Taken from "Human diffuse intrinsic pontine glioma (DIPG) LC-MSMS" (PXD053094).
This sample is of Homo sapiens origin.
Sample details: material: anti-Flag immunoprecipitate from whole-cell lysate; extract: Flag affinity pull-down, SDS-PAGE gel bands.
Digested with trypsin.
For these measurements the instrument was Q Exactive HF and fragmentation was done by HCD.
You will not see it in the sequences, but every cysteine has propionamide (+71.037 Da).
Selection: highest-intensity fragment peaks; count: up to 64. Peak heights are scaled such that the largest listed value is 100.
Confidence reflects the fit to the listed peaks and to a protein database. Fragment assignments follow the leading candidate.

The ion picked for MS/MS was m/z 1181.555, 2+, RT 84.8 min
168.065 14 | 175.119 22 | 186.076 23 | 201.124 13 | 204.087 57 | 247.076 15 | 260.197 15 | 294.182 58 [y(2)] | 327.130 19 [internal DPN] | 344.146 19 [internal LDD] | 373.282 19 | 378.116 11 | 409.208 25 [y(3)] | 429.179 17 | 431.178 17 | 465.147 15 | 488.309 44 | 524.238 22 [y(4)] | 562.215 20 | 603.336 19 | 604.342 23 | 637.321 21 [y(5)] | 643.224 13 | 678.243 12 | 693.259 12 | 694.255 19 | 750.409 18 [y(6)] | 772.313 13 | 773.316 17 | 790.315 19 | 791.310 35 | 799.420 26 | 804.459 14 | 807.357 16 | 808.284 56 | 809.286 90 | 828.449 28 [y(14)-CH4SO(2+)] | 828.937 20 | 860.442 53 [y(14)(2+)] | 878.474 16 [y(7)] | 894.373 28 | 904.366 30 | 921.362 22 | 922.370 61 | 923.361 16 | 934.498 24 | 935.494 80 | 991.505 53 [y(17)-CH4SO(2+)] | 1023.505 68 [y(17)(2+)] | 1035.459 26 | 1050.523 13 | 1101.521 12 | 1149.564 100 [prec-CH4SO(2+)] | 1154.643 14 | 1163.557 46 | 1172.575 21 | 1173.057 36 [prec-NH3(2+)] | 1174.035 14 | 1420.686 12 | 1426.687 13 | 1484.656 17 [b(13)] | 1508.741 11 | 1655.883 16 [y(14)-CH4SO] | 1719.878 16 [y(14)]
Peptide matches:
- NSDPNDPNREM[Oxidation]VVQLLDDFK, probability 0.90
Modifications: oxidation on M11; Formula: C99H156N28O37S; Calculated monoisotopic mass: 2361.0907 Da; Explained intensity: 34%; Measured neutral mass: 2361.095 Da